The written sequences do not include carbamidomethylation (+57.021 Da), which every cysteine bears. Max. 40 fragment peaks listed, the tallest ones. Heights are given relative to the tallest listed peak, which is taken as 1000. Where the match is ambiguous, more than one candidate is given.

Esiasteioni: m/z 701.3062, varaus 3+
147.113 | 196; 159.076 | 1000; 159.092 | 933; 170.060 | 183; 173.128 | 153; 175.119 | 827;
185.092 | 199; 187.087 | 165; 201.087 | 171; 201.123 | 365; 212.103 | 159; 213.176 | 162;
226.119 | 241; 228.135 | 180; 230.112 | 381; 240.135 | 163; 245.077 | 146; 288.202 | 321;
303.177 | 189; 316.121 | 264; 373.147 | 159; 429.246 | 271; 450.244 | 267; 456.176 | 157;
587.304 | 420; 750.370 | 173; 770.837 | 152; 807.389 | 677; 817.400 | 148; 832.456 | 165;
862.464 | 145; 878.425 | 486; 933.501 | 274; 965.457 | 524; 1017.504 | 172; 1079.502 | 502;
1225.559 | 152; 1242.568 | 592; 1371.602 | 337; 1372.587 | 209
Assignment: TGAEDAWEYNSAGYHFQR
Probability correct: 99%
Not ruled out: -
Calculated monoisotopic mass: 2100.8926 Da
Precursor error: +2.0 ppm
Share of listed intensity explained: 65%
Backbone bonds with an ion: 13 of 17
Observed mass: 2100.897 Da
Order not shown by the fragments: T1-G2, E4-W7
Fragment annotation: 159.076: b2; 159.092: Imm-W; 175.119: y1; 201.087: internal-AE; 212.103: b3-H2O; 230.112: b3; 245.077: internal-ED; 303.177: y2; 450.244: y3; 456.176: b5-H2O; 587.304: y4; 750.370: y5; 770.837: y12-NH3^2; 807.389: y6; 878.425: y7; 965.457: y8; 1079.502: y9; 1242.568: y10; 1371.602: y11

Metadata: Source species: Dreissena polymorpha. The digesting enzyme was trypsin. Spectra were acquired on Q Exactive.